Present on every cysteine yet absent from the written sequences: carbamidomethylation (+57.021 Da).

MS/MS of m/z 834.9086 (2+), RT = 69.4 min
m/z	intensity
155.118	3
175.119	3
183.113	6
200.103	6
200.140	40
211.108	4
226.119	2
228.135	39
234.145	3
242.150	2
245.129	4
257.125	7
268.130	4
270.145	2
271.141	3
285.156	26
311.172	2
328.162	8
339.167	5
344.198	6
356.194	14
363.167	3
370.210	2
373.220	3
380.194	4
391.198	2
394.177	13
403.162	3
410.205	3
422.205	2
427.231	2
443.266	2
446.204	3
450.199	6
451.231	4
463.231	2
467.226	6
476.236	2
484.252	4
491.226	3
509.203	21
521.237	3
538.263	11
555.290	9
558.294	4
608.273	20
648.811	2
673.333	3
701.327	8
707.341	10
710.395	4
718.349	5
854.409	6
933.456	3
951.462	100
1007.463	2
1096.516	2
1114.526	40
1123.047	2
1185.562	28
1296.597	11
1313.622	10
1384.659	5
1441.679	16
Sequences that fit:
1. NLGAQAYPFVVDCSK | very high
PTMs: only the fixed ones
Calculated monoisotopic mass: 1667.7977 Da
Intensity explained: 87%
Backbone bonds with an ion: 12 of 14
Precursor neutral mass: 1667.803 Da
Order not shown by the fragments: N1-L2, S14-K15
Ions assigned: 200.103: int AQ | 200.140: a_2 | 211.108: b_2-NH3 | 228.135: b_2 | 234.145: y_2 | 242.150: int LGA | 245.129: int PF | 257.125: int GAQ | 268.130: b_3-NH3 | 271.141: int AQA | 285.156: b_3 | 328.162: int GAQA | 339.167: b_4-NH3 | 344.198: int PFV | 356.194: b_4 | 363.167: int QAY | 370.210: int LGAQ | 394.177: y_3 | 443.266: int PFVV | 467.226: b_5-NH3 | 476.236: y_8 2+ | 484.252: b_5 | 509.203: y_4 | 538.263: b_6-NH3 | 555.290: b_6 | 558.294: int PFVVD | 608.273: y_5 | 701.327: b_7-NH3 | 707.341: y_6 | 718.349: b_7 | 854.409: y_7 | 933.456: y_8-H2O | 951.462: y_8 | 1096.516: y_9-H2O | 1114.526: y_9 | 1185.562: y_10 | 1296.597: y_11-NH3 | 1313.622: y_11 | 1384.659: y_12 | 1441.679: y_13

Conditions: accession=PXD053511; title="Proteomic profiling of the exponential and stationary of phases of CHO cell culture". The sample was taken from Cricetulus griseus. The sample: strain: CHO-K1GS (non-antibody producing); material: cell pellet; medium: CD FortiCHO with 4 mM L-glutamine; treatment: cycloheximide before harvest; dose: 100 µg/ml for 5 min; time: 96 h (exponential phase). The sample was digested using trypsin. Data were collected with HCD fragmentation on Orbitrap Eclipse.